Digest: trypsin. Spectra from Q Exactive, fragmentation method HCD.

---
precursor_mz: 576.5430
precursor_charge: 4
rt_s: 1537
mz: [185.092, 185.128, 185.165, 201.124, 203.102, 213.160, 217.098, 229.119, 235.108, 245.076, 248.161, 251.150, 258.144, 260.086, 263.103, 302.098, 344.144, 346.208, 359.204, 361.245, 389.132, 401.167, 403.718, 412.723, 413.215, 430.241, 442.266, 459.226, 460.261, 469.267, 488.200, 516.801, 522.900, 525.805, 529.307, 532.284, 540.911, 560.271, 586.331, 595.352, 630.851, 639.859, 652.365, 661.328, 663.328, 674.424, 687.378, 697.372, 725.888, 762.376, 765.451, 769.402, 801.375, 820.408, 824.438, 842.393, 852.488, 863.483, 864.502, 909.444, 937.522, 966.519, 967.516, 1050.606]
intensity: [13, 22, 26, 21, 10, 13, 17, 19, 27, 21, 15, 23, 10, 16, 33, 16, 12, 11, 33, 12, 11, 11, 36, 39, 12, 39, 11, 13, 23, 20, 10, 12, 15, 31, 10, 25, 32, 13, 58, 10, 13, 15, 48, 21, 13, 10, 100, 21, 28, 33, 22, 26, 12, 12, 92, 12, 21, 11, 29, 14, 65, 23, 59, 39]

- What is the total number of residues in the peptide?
  It has 22 residues.

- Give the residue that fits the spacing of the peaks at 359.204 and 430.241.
  Spacing 71.037 -> alanine (A), residue mass 71.037.

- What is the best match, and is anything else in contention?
  FDLTTSTSGDEVILHTGVAPSR
Reliability: almost certain
Also possible: n/a

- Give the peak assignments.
  185.092  internal PS
185.165  internal VI-CO
201.124  internal DL-CO
203.102  internal TT
213.160  internal VI
229.119  internal DL
235.108  a2
245.076  internal DE
251.150  internal LH
258.144  internal TGV
260.086  internal SGD
263.103  b2
302.098  internal GDE
344.144  internal DEV
359.204  y3
389.132  internal SGDE
401.167  internal GDEV
403.718  y8-H2O^2+
412.723  y8^2+
413.215  y4-NH3
430.241  y4
459.226  b4-H2O
460.261  y9-H2O^2+
469.267  y9^2+
516.801  y10-H2O^2+
525.805  y10^2+
529.307  y5
560.271  b5-H2O
586.331  y6
630.851  y12-H2O^2+
639.859  y12^2+
687.378  y7
697.372  y13^2+
725.888  y14^2+
769.402  y15^2+
824.438  y8
937.522  y9
1050.606  y10
Looks chimeric with: IPPSSSYSFTEWAQK/3 at m/z 576.61, with y3 346.208, y4 532.284, y5 661.328, y6 762.376, y7 909.444